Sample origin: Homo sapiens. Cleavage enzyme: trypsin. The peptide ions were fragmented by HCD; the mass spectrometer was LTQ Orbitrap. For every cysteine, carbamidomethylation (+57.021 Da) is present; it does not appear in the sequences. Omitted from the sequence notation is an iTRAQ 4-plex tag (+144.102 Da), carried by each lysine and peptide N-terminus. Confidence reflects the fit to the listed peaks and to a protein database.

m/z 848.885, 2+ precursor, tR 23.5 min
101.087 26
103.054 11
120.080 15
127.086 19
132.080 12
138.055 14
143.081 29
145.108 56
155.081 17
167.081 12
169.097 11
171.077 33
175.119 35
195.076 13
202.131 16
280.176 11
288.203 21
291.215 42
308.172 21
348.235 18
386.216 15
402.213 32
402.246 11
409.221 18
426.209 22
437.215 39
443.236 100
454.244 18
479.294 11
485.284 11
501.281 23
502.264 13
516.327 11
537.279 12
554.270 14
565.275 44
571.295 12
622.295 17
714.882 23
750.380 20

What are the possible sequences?
#1 YEQGTGCWQGPNR [near certain, 99%]

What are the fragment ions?
127.086 → internal GP-CO
145.108 → cleaved tag
155.081 → internal GP
175.119 → y(1)
280.176 → a(1)
308.172 → b(1)
386.216 → y(3)
409.221 → a(2)
426.209 → y(4)-NH3
437.215 → b(2)
443.236 → y(4)
537.279 → a(3)
554.270 → y(5)-NH3
565.275 → b(3)
571.295 → y(5)
622.295 → b(4)

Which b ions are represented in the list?
b1, b2, b3 and b4.

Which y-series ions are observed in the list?
y1, y3, y4 and y5.

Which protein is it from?
Glucosidase 2 subunit beta (PRKCSH, P14314), residues 465 to 477.

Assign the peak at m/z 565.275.
Assignment for m/z 565.275: b(3), i.e. the first 3 residues (YEQ), charge 1+.